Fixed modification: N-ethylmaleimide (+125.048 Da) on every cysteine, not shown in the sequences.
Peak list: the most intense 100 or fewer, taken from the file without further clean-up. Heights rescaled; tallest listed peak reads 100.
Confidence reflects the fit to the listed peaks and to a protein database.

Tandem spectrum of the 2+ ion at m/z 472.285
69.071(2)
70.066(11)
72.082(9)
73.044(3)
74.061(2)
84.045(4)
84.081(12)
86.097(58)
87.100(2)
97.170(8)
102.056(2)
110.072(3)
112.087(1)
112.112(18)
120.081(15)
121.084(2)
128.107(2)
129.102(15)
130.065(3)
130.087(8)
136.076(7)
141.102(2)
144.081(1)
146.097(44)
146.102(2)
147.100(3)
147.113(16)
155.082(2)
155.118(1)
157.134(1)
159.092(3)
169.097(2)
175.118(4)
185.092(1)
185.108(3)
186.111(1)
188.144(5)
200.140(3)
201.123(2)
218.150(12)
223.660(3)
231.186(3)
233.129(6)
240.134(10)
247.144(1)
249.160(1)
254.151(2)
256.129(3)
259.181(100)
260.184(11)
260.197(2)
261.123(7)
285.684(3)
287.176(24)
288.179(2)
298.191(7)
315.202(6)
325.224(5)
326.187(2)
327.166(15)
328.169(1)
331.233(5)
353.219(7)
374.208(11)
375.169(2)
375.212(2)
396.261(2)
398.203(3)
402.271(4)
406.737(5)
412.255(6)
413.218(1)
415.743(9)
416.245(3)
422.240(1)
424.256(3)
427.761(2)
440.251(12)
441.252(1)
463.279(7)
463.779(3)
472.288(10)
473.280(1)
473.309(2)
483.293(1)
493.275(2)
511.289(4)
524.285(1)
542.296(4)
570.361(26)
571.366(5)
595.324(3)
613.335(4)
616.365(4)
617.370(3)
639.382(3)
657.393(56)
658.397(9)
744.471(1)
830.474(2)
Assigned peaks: -
Best match: not identified

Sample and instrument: The sample was prepared from Drosophila melanogaster. Protein cleavage by trypsin. MS instrument: Q Exactive Plus | fragmentation: HCD.